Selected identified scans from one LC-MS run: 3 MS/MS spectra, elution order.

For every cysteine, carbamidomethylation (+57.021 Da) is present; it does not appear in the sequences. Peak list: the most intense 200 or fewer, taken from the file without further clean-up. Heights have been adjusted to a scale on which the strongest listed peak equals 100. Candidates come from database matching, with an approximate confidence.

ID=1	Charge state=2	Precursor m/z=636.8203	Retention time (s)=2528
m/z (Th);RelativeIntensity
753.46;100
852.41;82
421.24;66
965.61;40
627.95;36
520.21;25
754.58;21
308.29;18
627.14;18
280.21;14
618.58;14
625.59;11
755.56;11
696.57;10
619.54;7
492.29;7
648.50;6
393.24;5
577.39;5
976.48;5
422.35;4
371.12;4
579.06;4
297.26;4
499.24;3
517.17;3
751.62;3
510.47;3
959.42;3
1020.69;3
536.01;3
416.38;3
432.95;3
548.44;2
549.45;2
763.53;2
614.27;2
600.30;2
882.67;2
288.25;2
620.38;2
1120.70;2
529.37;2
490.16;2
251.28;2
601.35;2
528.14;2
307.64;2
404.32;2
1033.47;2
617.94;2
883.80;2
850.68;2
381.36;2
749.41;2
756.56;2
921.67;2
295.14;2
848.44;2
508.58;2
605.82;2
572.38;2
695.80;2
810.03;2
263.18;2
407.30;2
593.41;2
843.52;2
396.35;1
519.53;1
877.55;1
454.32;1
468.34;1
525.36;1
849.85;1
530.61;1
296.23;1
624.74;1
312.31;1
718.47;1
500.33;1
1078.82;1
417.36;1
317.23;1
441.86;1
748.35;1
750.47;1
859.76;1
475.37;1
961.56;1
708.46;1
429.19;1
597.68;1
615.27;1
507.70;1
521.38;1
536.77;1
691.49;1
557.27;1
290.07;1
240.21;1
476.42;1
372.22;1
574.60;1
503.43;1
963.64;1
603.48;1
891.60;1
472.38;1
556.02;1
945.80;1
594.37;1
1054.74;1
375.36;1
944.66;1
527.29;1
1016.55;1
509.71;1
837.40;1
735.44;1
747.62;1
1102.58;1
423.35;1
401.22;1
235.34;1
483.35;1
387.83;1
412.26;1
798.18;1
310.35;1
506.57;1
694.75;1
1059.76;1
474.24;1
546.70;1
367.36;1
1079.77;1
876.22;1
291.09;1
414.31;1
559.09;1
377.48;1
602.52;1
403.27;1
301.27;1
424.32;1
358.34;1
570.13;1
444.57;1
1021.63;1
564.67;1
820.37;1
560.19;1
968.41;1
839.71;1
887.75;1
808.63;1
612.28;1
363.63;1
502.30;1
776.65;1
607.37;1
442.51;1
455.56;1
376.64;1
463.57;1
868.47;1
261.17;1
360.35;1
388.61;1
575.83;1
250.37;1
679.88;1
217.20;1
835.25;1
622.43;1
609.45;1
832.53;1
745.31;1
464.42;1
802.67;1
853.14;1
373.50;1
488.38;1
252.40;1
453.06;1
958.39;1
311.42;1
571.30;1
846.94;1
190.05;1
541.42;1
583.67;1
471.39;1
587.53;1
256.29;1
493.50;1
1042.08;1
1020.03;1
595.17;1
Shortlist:
1. CFIVGADNVGSK[+6.0201]	99%
Mods: a heavy SILAC label on K12; Intensity explained: 64%; Precursor neutral mass: 1271.626 Da
Ions assigned: 280.21 [a2 or y3-NH3], 297.26 [y3], 308.29 [b2], 393.24 [a3], 421.24 [b3], 422.35 [b3 M+1], 510.47 [y5], 520.21 [b4], 521.38 [b4 M+1], 577.39 [b5], 625.59 [y6], 627.95 [precursor-H2O++], 648.50 [b6], 696.57 [y7], 753.46 [y8], 754.58 [y8 M+1], 763.53 [b7], 852.41 [y9], 959.42 [b9-NH3], 965.61 [y10], 976.48 [b9], 1120.70 [b11]

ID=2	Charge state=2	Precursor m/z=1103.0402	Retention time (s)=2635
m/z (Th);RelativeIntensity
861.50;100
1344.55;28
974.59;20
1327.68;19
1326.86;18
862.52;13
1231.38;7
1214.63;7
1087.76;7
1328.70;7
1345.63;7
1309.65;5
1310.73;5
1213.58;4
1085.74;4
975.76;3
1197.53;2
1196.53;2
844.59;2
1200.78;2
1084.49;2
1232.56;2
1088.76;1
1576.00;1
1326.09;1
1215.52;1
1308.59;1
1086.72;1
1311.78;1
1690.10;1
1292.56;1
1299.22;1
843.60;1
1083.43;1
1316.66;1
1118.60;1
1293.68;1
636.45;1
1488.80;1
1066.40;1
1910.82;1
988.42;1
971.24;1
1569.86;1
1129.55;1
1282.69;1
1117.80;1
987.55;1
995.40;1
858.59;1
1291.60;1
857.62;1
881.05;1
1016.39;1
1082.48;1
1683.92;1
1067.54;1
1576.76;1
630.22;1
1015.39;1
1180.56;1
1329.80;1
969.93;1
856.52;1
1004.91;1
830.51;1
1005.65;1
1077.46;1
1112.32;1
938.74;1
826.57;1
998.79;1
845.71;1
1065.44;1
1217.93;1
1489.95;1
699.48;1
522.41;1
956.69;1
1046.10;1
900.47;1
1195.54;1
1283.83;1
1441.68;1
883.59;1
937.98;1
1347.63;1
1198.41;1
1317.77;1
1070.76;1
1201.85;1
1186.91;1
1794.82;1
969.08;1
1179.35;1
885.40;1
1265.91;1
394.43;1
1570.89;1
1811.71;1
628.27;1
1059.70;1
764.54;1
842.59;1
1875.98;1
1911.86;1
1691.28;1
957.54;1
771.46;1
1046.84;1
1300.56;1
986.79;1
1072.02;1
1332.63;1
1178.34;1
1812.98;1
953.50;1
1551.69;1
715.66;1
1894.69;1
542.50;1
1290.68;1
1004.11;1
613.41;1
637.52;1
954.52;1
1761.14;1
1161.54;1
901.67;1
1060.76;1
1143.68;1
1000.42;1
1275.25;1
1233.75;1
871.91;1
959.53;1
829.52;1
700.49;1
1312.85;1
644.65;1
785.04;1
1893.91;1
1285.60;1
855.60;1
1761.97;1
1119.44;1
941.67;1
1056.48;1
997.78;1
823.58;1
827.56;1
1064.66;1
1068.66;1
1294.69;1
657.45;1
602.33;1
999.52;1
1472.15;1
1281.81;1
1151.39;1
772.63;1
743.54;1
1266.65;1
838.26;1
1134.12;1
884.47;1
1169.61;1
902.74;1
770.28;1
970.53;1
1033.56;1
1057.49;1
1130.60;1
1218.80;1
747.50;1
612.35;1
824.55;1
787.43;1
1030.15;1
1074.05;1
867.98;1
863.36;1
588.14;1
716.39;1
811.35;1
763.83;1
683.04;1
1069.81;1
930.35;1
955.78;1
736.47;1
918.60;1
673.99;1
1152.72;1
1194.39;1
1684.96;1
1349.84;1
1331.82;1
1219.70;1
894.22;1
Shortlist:
1. NTNDANSCQIIIPQNQVNR[+6.0201]	90%
Mods: a heavy SILAC label on R19; Intensity explained: 74%; Precursor neutral mass: 2204.066 Da
Ions assigned: 861.50 [y7], 862.52 [y7 M+1], 974.59 [y8], 975.76 [y8 M+1], 1087.76 [y9], 1088.76 [y9 M+1], 1213.58 [b11-H2O], 1214.63 [b11-NH3], 1215.52 [b11-NH3 M+1], 1231.38 [b11], 1232.56 [b11 M+1], 1326.86 [b12-H2O], 1327.68 [b12-NH3], 1344.55 [b12], 1345.63 [b12 M+1]

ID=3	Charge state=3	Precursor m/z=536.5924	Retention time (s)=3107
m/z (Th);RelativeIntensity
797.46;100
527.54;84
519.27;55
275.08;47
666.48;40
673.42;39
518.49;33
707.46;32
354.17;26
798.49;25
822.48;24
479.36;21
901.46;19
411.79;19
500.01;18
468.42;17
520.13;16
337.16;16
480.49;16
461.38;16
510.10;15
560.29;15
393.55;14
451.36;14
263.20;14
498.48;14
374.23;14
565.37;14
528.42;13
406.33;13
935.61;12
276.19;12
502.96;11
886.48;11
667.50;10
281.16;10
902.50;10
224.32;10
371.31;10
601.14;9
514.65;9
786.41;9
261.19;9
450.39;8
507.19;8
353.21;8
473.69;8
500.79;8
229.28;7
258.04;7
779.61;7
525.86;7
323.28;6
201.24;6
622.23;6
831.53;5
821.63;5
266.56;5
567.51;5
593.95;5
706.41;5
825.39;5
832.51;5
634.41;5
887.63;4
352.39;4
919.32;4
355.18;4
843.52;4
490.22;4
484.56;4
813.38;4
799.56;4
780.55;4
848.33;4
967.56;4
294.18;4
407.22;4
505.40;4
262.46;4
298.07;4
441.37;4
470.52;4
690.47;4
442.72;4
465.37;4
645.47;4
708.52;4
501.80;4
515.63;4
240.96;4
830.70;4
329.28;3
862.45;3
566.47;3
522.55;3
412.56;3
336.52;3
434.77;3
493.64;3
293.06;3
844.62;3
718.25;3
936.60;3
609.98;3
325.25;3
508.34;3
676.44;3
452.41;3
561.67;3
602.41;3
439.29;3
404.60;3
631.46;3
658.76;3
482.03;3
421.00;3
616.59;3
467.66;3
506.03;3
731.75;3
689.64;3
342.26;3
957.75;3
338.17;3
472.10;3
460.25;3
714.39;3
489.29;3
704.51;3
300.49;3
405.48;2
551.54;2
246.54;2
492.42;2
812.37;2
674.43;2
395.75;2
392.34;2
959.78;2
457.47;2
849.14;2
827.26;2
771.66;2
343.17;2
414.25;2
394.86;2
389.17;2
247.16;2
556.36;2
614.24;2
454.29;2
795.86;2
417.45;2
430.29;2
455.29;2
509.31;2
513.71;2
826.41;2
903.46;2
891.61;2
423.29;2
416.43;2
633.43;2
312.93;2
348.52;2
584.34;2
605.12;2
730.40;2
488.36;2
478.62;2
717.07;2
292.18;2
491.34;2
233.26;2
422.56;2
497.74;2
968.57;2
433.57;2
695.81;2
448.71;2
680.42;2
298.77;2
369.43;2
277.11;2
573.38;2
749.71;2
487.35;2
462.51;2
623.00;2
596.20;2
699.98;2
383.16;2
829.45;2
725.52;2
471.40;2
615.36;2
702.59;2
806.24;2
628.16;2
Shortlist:
1. HYCVILDPMGPDGK[+6.0201]	99%
Mods: a heavy SILAC label on K14; Intensity explained: 23%; Precursor neutral mass: 1606.755 Da
Ions assigned: 325.25 [y3], 337.16 [b5++], 354.17 [y7++], 411.79 [y8++], 451.36 [b7++], 461.38 [y5-H2O or b3], 468.42 [y9++], 479.36 [y5], 500.01 [b8++], 560.29 [b4], 565.37 [b9++ or y11-H2O++], 673.42 [b5], 674.43 [b5 M+1], 707.46 [y7], 708.52 [y7 M+1], 786.41 [b6], 822.48 [y8], 901.46 [b7], 902.50 [b7 M+1], 935.61 [y9], 936.60 [y9 M+1]

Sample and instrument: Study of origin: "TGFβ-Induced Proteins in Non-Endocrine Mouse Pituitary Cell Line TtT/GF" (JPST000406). Biological source: Mus musculus. Recorded for this sample: strain: TtT/GF; material: cultured cells; silac mix: vehicle (light) and SB431542 TGFβ receptor I inhibitor (heavy); fraction: fraction 7. The digesting enzyme was trypsin. MS/MS acquired on LTQ Orbitrap. Fragment masses are of low resolution, good to about 0.5 m/z.